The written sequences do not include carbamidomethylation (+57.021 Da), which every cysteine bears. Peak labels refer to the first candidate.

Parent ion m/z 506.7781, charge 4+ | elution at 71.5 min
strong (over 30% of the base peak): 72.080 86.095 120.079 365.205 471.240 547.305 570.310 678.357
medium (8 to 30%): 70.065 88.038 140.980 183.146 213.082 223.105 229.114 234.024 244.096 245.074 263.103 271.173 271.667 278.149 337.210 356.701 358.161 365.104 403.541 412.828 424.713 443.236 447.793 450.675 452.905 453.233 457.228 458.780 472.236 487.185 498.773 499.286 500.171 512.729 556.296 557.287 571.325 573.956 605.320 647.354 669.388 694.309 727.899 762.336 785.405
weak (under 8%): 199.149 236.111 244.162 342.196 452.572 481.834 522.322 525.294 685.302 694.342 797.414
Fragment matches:
y8++ 498.773
y9++ 547.305
y9+++ 365.205
y10+++ 403.541
y11++ 678.357
y11+++ 452.572
y12++ 727.899
b2 229.114
b3 358.161
b4 471.240
b5 570.310
b6 669.388
b4-H2O 453.233
internal-DE 245.074
internal-FD 263.103
internal-DEIV 457.228
immonium P 70.065
immonium V 72.080
immonium L/I 86.095
immonium D 88.038
immonium F 120.079
y11+++ iso1 452.905
Proposed peptide: LDEIVVFDPLSHDQLRK, probable, 90%
Mods: none; Chemical formula: C91H146N24O28; Theoretical neutral mass: 2023.0738 Da; Mass error: +4.7 ppm; Explained intensity: 61%; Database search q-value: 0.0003; Measured neutral mass: 2023.083 Da; Residues whose order the peaks leave open: L1-D2, L10-K17

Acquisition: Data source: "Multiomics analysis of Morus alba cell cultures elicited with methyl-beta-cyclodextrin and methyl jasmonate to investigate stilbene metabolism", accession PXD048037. Sample source (organism): Morus alba. Conditions of this sample: material: suspension culture cells; extract: total protein, phenol extraction, tryptic digest; time: 48 h. Digestion protease: trypsin. The measurements used 6550 iFunnel Q-TOF LC/MS as the mass spectrometer and CID for fragmentation.